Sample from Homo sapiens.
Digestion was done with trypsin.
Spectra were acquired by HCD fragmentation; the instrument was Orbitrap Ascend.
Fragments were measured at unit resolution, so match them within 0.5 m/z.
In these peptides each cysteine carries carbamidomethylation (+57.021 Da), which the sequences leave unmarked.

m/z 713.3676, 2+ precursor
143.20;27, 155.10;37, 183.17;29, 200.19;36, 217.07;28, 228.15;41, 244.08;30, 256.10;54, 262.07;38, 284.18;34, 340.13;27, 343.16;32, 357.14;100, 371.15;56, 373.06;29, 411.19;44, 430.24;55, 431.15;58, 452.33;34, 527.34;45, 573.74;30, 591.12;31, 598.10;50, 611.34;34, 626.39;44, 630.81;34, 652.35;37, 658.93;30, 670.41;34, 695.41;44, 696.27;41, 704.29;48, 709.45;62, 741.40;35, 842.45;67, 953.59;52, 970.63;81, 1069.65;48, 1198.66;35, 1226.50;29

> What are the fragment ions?
155.10: y1; 200.19: a2; 228.15: b2; 256.10: y2; 340.13: b3-NH3; 357.14: b3; 371.15: y3; 527.34: y5; 626.39: y6; 704.29: precursor-H2O++; 741.40: y7; 842.45: y8; 970.63: y9; 1069.65: y10; 1198.66: y11

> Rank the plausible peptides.
INEVQTDVGVDTK(+8)
Match confidence: 99%
Alternative assignments: nothing close

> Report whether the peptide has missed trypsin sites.
None present.

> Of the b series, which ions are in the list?
b2 and b3.

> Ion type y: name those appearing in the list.
y1, y2, y3, y5, y6, y7, y8, y9, y10 and y11.

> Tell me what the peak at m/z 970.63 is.
m/z 970.63 corresponds to y9, i.e. the last 9 residues (QTDVGVDTK), charge 1+.